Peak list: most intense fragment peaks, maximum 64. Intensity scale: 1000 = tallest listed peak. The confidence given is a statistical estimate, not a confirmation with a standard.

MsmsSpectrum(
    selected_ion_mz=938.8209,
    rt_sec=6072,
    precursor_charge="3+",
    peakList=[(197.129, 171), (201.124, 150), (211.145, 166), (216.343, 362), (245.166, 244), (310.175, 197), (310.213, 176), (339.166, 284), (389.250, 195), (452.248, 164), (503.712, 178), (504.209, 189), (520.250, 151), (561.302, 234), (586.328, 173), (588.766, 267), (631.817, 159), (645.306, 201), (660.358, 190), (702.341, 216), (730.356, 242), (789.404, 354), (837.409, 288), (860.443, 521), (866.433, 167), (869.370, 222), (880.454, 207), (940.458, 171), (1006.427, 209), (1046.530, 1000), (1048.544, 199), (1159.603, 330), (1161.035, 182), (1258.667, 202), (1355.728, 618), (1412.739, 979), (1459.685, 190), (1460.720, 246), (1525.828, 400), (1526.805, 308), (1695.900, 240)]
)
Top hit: (+42.01)-ERGPEEEHLGILGPVIWAEVGDTIR (low)
Measured neutral mass: 2813.441 Da
Peak annotations: 197.129 (internal PV), 310.213 (internal PVI), 389.250 (y3), 503.712 (b8 2+), 504.209 (b8 2+ 13C), 561.302 (y5), 588.766 (b10 2+), 645.306 (b11 2+), 660.358 (y6), 730.356 (b13 2+), 789.404 (y7), 860.443 (y8), 869.370 (b7), 1006.427 (b8), 1046.530 (y9), 1159.603 (y10), 1258.667 (y11), 1355.728 (y12), 1412.739 (y13), 1525.828 (y14)

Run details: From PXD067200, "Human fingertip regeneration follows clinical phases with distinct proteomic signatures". Species of origin: Homo sapiens. Recorded for this sample: material: wound fluid; clinical group: fingertip amputation wound; treatment: silicone finger cap. The digestion used trypsin. Instrument of acquisition: Q Exactive HF.